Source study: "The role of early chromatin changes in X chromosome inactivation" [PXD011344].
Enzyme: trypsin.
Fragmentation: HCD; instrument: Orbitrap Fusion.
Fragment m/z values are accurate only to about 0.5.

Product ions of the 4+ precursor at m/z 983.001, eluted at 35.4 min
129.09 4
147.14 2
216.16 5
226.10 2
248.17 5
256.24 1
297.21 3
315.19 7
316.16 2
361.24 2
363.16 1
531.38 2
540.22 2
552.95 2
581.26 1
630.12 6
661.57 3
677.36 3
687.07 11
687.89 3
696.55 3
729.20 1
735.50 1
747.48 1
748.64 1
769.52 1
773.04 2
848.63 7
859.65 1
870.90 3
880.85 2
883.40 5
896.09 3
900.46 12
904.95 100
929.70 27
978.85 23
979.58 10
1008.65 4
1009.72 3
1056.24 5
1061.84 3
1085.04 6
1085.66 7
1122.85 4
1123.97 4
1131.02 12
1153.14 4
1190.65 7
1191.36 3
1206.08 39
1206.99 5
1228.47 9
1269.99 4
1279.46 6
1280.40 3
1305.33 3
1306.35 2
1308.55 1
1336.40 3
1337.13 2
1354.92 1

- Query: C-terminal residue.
  K = lysine.

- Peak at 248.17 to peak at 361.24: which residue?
  It works out to 113.07, which fits leucine or isoleucine (L/I) (residue mass 113.08).

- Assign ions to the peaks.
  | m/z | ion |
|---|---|
| 147.14 | y1 +K |
| 248.17 | y2 +T |
| 361.24 | y3 +L |
| 630.12 | y12^2 |
| 687.07 | y14^2 +GG |
| 773.04 | y16^2 +GD |
| 1305.33 | y27^2 |
| 1131.02 | y35^3 |
| 1206.08 | y37^3 +PQ |
| 216.16 | b2 +SK |
| 315.19 | b3 +V |
| 677.36 | b6 +PQH |
| 696.55 | b14^2 |
| 1279.46 | b26^2 |
| 1336.40 | b28^2 +GG |
| 129.09 | y1-H2O |
| 297.21 | b3-H2O |
| 978.85 | precursor-H2O^4 |

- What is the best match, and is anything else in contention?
    SKVPQHSGEVATVAPVRPGLGTSEGDGGPGHGYSEGLLTK [0.99]

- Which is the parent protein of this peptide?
  Protein Daple (Ccdc88c, Q6VGS5), residues 1922 to 1961 (shared; other genes: 1).

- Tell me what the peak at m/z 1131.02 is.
  The signal at m/z 1131.02 corresponds to y35^3, namely the last 35 residues (HSGEVATVAPVRPGLGTSEGDGGPGHGYSEGLLTK), charge 3+.

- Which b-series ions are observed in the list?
  b2, b3, b6, b14, b26 and b28.

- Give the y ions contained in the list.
  y1, y2, y3, y12, y14, y16, y27, y35 and y37.